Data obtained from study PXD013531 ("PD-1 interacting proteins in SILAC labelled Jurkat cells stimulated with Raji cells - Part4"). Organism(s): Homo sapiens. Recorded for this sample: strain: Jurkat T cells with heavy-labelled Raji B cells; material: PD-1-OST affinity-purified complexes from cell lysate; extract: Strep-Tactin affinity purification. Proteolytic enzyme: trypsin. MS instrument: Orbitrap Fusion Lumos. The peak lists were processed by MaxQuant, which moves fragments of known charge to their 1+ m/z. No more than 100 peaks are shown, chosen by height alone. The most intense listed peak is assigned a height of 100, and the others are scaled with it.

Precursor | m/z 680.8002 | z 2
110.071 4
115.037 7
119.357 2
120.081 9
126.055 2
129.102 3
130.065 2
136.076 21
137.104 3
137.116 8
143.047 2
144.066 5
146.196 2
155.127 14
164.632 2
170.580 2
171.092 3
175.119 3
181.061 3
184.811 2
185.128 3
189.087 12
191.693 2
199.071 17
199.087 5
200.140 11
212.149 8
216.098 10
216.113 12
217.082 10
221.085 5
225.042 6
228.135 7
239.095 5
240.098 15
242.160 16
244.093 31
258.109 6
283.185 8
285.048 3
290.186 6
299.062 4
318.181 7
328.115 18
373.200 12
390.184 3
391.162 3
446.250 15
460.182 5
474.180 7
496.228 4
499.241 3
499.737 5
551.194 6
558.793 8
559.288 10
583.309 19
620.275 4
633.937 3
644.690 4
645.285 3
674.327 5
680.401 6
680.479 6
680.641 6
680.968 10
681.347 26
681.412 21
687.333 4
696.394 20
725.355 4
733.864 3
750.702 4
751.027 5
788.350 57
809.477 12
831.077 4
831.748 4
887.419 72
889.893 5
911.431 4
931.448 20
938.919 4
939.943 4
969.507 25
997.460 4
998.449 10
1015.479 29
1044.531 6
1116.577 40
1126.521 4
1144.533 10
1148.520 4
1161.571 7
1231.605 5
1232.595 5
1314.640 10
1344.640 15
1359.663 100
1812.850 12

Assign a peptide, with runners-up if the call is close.
DTEQVDNWMSK(+8)
ID confidence: very strong

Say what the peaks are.
y1-18 (137.12), y1 (155.13), a2 (189.09), b2-18 (199.07), b2 (217.08), y2 (242.16), b3-18 (328.12), y3 (373.20), b4 (474.18), y8-18^2+ (499.24), y6 (788.35), y7 (887.42), y8-18 (997.46), y8-17 (998.45), y8 (1015.48), y9-18 (1126.52)

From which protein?
Spectrin alpha chain, non-erythrocytic 1 (SPTAN1, Q13813), residues 475 to 485.